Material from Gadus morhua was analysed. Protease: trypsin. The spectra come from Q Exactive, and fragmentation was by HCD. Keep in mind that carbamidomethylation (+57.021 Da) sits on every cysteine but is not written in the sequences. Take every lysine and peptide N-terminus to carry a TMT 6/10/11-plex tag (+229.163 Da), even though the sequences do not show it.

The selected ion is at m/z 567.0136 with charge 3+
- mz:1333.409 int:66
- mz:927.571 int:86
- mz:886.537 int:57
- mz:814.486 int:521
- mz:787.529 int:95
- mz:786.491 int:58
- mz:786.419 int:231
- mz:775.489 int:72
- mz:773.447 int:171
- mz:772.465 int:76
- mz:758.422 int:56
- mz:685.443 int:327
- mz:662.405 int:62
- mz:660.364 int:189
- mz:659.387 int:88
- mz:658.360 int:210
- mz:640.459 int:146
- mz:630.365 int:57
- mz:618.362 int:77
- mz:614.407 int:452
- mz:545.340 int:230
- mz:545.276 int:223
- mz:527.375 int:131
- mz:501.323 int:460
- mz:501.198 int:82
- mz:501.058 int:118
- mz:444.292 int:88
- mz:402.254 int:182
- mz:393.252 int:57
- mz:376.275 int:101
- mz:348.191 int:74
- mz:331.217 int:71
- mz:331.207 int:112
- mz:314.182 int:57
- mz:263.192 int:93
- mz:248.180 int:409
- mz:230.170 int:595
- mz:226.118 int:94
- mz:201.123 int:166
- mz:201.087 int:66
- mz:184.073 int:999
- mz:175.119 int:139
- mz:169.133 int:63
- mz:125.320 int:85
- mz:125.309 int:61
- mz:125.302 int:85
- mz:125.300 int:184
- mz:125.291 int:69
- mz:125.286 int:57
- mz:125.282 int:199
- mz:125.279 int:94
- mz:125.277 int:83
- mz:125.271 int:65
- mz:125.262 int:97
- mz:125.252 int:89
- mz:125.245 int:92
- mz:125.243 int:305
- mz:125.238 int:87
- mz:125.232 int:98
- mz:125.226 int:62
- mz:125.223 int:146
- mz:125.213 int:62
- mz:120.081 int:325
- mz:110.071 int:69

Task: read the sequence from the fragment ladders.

With m/z 567.0136 and charge 3+, the precursor has a neutral mass of 1698.019 Da.

y series, C-terminal end first, starting from the mass of water plus a proton (19.018):
y1 175.119: +156.101 = R
y 331.207: +156.088 = a mass that would fit R, or G + V
y 444.292: +113.085 = L/I
y 545.340: +101.048 = T
y 659.387: +114.047 = N
y 772.465: +113.078 = L/I
From the final y ion to the whole peptide (MH+): 926.56 = a gap, not read here

b ladder, read from the N-terminal end, beginning with a proton (1.007):
b1 331.217: +330.210 = T with the terminal +229.16
b2 402.254: +71.037 = A
b3 501.323: +99.069 = V
b4 614.407: +113.084 = L/I
b5 685.443: +71.036 = A
b6 814.486: +129.043 = E
b7 927.571: +113.085 = L/I

Partial sequence: TAVLAELLNTL[156.088]R. Each L may be isoleucine.

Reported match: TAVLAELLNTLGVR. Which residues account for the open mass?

156.088: GV, 156.090 by calculation
Whole peptide: calculated 1698.024 Da, measured 1698.019.

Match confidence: high, 99%
Fragment matches:
  175.12 y1
  230.17 cleaved tag
  314.18 y3-NH3
  331.21 y3
  331.22 b1
  402.25 b2
  444.29 y4
  501.32 b3
  545.34 y5
  614.41 b4
  659.39 y6
  685.44 b5
  772.47 y7
  786.49 a6
  814.49 b6
  927.57 b7